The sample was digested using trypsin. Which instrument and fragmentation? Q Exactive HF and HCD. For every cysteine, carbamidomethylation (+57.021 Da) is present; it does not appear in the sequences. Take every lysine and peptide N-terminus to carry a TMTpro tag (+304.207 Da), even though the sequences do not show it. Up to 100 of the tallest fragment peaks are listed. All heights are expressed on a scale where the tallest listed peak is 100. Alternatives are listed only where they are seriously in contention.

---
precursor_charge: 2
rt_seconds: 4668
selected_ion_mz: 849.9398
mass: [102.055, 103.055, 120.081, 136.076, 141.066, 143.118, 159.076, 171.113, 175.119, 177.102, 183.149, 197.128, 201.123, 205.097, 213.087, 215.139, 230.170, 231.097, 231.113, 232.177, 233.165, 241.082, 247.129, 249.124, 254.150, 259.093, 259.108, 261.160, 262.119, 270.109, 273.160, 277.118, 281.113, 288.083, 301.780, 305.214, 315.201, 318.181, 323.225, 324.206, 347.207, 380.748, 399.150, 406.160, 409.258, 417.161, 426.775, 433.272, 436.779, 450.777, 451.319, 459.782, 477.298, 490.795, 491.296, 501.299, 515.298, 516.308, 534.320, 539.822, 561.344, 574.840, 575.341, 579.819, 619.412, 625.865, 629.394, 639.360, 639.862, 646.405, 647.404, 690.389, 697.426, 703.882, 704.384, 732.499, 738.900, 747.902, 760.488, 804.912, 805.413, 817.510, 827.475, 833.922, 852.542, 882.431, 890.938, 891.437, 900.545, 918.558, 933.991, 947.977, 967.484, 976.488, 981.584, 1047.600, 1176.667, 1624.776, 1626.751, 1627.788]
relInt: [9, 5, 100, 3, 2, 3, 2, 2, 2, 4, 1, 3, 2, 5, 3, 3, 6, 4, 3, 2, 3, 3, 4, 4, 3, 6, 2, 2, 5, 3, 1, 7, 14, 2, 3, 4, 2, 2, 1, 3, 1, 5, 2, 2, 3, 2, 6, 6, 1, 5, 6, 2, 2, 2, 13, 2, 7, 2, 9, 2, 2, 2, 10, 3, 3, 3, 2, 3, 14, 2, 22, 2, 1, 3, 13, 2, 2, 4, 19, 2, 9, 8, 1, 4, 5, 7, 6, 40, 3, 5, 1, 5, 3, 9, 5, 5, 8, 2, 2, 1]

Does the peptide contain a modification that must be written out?
No, there is none to report.

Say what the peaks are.
247.129 (y2 +ID) | 433.272 (b1 +Q) | 534.320 (b2 +T) | 647.404 (b3 +L) | 760.488 (b4 +L) | 817.510 (b5 +G) | 918.558 (b6 +T) | 1047.600 (b7 +E) | 516.308 (b2-H2O) | 629.394 (b3-H2O) | 900.545 (b6-H2O) | 619.412 (a3) | 732.499 (a4) | 406.160 (EEF internal) | 417.161 (GTEE internal) | 102.055 (imm. E) | 120.081 (imm. F) | 305.214 (tag ion)

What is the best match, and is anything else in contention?
QTLLGTEEFEID
Posterior probability: 0.99

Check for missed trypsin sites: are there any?
None present.

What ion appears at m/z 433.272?
m/z 433.272 is due to b1, that is, the first residue (Q), charge 1+.

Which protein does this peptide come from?
Jacalin-related lectin 35 (JAL35, O04309), residues 212 to 223; it is shared, with other genes numbering 4.